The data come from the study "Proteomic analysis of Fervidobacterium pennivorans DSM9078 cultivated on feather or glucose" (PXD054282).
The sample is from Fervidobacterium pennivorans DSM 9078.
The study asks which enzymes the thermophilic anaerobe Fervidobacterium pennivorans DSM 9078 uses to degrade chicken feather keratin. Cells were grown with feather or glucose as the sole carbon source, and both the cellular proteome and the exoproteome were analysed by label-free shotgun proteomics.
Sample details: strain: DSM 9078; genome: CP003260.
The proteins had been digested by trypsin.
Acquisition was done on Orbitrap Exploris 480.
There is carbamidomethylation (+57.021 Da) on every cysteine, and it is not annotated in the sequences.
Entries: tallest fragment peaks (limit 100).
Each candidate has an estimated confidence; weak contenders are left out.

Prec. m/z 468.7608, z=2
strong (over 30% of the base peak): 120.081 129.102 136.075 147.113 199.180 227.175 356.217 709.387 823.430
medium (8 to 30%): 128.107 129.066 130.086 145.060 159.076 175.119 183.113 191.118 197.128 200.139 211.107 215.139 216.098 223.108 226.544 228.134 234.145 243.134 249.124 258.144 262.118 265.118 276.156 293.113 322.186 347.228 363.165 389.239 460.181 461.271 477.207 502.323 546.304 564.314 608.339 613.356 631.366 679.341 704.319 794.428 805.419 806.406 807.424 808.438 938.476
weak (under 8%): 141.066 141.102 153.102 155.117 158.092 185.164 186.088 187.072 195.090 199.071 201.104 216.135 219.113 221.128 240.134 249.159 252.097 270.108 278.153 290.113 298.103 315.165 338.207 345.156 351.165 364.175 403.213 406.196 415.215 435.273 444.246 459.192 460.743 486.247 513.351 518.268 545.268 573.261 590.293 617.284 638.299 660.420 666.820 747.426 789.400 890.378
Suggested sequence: INTFNISK
Reliability: very high
Lower-ranked matches: none
PTMs: none | Molecular formula: C42H69N11O13 | Calculated monoisotopic mass: 935.5076 Da | Precursor mass error: -0.6 ppm | Protein match: Tail specific protease domain-containing protein (Ferpe_0576, H9UB15) | Residues: 228-235 | Species: Fervidobacterium pennivorans | Measured neutral mass: 935.507 Da | Residues the ladder does not order: none
Labelled peaks: 120.081 immonium F, 129.102 y1-H2O, 823.430 y7, 147.113 y1, 709.387 y6, 806.406 y7-NH3, 234.145 y2, 228.134 b2, 130.086 y1-NH3, 363.165 int. NTF, 461.271 y4, 608.339 y5, 200.139 a2, 805.419 y7-H2O, 211.107 b2-NH3, 347.228 y3, 477.207 int. NTFN, 590.293 b5, 573.261 b5-NH3, 403.213 y7-H2O²⁺, 345.156 int. NTF-H2O, 444.246 y4-NH3, 216.135 y2-H2O, 315.165 int. NIS
Likely also present: GSYEILEK, 2+, precursor 469.74. Ions: 145.060 b2, 276.156 y2, 389.239 y3, 502.323 y4, 631.366 y5, 794.428 y6